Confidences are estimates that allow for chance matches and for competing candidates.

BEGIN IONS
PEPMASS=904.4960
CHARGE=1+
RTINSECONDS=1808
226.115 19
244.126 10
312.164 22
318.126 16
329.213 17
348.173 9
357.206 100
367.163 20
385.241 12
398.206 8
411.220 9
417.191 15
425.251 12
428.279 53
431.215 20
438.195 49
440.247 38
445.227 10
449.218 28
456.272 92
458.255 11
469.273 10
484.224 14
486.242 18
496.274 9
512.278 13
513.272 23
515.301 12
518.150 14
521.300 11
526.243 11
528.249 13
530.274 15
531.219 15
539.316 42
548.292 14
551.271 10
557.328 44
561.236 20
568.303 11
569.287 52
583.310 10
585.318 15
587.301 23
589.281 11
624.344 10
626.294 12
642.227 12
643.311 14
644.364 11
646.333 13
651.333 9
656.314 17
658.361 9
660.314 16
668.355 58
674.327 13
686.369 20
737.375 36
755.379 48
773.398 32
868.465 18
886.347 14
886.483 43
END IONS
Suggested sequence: ATALVTESI - secure, 99%
PTMs: none | Precursor mass error: -2.9 ppm | Cleavages seen: 6 of 8 | Protein: Versican core protein (VCAN, P13611) | Location: 2208-2216 | Taxon: Homo sapiens | Measured neutral mass: 903.489 Da
Marked peaks:
244.126 b3
318.126 int. TES
329.213 a4
348.173 y3
357.206 b4
385.241 int. TALV
417.191 int. VTES
428.279 a5
431.215 y4-H2O
449.218 y4
456.272 b5
530.274 y5-H2O
539.316 b6-H2O
548.292 y5
557.328 b6
658.361 a7
668.355 b7-H2O
686.369 b7
755.379 b8-H2O
773.398 b8
886.483 prec-H2O

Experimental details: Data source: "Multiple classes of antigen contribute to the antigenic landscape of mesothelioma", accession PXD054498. organism=Homo sapiens. Sample details: material: pleural effusion cells; clinical group: epithelioid malignant pleural mesothelioma; extract: HLA class I peptides (W6/32 immunoprecipitation). A protease was not used on the sample before the peptides were measured. Which instrument? Bruker Daltonics timsTOF series.